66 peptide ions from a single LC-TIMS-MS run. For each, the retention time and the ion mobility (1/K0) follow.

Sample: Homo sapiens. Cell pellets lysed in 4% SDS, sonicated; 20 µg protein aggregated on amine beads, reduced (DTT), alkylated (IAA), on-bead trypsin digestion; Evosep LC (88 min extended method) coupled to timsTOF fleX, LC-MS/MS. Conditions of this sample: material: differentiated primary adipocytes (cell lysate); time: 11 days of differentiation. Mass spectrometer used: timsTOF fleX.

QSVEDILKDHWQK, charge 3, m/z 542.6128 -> 1/K0 0.776, RT 39.8 min
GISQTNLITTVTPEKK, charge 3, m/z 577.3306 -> 1/K0 0.825, RT 26.2 min
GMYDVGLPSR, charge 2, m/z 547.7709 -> 1/K0 0.853, RT 28.6 min
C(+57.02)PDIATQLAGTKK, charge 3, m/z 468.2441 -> 1/K0 0.757, RT 15.7 min
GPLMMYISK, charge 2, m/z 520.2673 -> 1/K0 0.830, RT 38.7 min
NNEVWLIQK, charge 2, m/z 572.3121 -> 1/K0 0.856, RT 34.7 min
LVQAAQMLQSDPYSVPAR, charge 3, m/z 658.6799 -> 1/K0 0.868, RT 41.4 min
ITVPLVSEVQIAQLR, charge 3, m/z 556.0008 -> 1/K0 0.805, RT 62.9 min
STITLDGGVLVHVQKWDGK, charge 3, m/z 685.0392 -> 1/K0 0.902, RT 43.1 min
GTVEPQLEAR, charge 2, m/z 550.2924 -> 1/K0 0.846, RT 9.0 min
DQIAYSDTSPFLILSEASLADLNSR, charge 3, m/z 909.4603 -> 1/K0 1.111, RT 80.2 min
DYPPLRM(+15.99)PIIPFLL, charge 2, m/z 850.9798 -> 1/K0 1.041, RT 80.5 min
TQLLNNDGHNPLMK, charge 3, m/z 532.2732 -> 1/K0 0.785, RT 23.3 min
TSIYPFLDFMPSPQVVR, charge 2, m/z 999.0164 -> 1/K0 1.164, RT 79.6 min
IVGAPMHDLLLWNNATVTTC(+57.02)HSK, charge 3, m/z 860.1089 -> 1/K0 1.053, RT 50.1 min
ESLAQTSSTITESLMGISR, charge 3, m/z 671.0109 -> 1/K0 0.889, RT 68.5 min
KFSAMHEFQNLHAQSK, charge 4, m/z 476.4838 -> 1/K0 0.809, RT 18.7 min
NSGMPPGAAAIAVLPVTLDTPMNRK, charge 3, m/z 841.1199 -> 1/K0 1.050, RT 59.7 min
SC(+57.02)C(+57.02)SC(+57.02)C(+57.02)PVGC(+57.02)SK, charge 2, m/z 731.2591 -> 1/K0 0.928, RT 4.9 min
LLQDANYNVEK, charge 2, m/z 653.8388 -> 1/K0 0.921, RT 15.6 min
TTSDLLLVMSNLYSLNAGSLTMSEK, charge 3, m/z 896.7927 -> 1/K0 1.113, RT 80.3 min
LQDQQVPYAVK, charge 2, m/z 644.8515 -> 1/K0 0.915, RT 16.5 min
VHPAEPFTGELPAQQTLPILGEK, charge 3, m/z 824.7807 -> 1/K0 0.922, RT 53.1 min
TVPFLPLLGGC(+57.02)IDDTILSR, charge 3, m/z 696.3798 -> 1/K0 0.891, RT 80.2 min
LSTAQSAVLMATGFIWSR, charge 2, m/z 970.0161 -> 1/K0 1.142, RT 80.0 min
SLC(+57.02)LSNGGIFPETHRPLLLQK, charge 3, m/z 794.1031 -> 1/K0 0.952, RT 45.0 min
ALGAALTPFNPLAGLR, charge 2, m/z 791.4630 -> 1/K0 0.987, RT 70.6 min
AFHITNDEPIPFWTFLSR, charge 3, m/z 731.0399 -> 1/K0 0.865, RT 79.2 min
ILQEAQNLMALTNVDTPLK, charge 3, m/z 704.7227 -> 1/K0 0.924, RT 64.9 min
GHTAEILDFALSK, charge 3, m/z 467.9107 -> 1/K0 0.757, RT 45.9 min
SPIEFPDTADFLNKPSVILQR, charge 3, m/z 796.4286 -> 1/K0 0.922, RT 62.6 min
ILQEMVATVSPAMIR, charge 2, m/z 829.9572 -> 1/K0 1.043, RT 52.3 min
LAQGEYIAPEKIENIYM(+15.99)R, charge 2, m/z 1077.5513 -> 1/K0 1.209, RT 37.5 min
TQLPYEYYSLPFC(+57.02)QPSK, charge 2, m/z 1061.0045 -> 1/K0 1.157, RT 57.9 min
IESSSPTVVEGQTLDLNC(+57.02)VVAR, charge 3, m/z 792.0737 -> 1/K0 0.979, RT 44.9 min
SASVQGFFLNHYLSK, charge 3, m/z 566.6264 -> 1/K0 0.784, RT 50.8 min
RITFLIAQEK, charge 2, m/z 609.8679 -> 1/K0 0.912, RT 30.9 min
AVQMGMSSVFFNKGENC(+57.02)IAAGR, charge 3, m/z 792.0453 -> 1/K0 0.999, RT 45.5 min
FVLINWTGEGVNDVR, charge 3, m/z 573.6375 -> 1/K0 0.836, RT 60.4 min
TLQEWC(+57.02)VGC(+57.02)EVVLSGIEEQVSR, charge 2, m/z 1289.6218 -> 1/K0 1.316, RT 78.9 min
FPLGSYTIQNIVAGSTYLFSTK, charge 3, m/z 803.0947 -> 1/K0 1.015, RT 80.3 min
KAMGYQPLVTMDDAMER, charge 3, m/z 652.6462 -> 1/K0 0.869, RT 40.5 min
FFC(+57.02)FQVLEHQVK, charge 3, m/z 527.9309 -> 1/K0 0.803, RT 50.6 min
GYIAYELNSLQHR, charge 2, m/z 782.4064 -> 1/K0 1.034, RT 39.8 min
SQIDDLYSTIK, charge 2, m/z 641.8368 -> 1/K0 0.918, RT 37.0 min
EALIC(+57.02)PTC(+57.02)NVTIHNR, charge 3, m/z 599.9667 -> 1/K0 0.859, RT 21.9 min
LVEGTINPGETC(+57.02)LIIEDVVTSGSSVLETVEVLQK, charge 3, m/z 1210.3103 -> 1/K0 1.236, RT 81.6 min
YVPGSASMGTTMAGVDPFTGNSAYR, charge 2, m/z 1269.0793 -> 1/K0 1.294, RT 51.2 min
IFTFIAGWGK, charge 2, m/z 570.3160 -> 1/K0 0.834, RT 63.9 min
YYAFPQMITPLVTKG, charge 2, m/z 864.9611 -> 1/K0 1.091, RT 66.1 min
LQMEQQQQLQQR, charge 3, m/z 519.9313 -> 1/K0 0.760, RT 9.5 min
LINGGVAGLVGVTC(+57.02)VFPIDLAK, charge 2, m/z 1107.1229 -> 1/K0 1.247, RT 79.4 min
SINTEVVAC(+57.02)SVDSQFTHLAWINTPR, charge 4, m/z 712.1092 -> 1/K0 0.937, RT 70.5 min
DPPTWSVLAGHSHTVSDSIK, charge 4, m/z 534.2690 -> 1/K0 0.822, RT 35.0 min
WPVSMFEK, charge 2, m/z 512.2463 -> 1/K0 0.817, RT 45.4 min
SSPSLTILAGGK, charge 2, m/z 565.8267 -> 1/K0 0.864, RT 32.5 min
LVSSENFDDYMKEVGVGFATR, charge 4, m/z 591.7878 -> 1/K0 0.829, RT 62.0 min
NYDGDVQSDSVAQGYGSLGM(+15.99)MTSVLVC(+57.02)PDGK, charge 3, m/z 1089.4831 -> 1/K0 1.055, RT 61.5 min
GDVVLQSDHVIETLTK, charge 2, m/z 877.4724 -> 1/K0 1.166, RT 43.7 min
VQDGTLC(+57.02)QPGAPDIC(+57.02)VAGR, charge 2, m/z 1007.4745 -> 1/K0 1.113, RT 28.7 min
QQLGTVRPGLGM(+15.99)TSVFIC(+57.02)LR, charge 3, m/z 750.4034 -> 1/K0 0.904, RT 48.6 min
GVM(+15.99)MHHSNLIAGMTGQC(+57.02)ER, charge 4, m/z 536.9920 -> 1/K0 0.824, RT 18.8 min
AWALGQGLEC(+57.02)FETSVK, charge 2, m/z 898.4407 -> 1/K0 1.083, RT 64.0 min
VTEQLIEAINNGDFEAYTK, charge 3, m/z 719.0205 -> 1/K0 0.860, RT 58.8 min
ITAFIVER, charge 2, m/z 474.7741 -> 1/K0 0.804, RT 30.6 min
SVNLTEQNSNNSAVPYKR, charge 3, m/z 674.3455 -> 1/K0 0.857, RT 11.7 min